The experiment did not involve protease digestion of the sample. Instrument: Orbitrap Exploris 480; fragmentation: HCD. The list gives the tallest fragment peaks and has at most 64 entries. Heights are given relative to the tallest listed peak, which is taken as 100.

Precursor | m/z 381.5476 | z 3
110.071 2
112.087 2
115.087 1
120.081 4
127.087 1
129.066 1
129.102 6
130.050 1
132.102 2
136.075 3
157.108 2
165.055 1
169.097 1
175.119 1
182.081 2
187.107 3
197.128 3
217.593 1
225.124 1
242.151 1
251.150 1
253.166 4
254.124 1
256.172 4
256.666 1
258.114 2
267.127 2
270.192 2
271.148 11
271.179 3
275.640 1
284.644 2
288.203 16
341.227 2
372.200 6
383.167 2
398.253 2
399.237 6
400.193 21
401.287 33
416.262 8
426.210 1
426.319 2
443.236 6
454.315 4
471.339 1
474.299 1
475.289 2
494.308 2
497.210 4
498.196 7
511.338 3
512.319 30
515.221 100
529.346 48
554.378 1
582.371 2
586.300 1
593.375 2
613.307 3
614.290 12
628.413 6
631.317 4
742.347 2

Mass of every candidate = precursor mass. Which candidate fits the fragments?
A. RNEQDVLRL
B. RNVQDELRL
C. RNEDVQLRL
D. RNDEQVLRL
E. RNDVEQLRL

C: RNEDVQLRL. Looking at matched b and y ions, we get 6 for A, 6 for B, 10 for C, 8 for D and 7 for E.

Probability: 99%
Peak identities: 132.102 y1, 288.203 y2, 401.287 y3, 529.346 y4, 628.413 y5, 400.193 b3, 515.221 b4, 258.114 b4^2, 614.290 b5, 742.347 b6, 270.192 y2-H2O, 271.179 y2-NH3, 511.338 y4-H2O, 512.319 y4-NH3, 256.666 y4-NH3^2, 254.124 b2-NH3, 383.167 b3-NH3, 497.210 b4-H2O, 498.196 b4-NH3, 372.200 a3, 242.151 internal QL, 398.253 internal QLR, 112.087 imm. R-NH3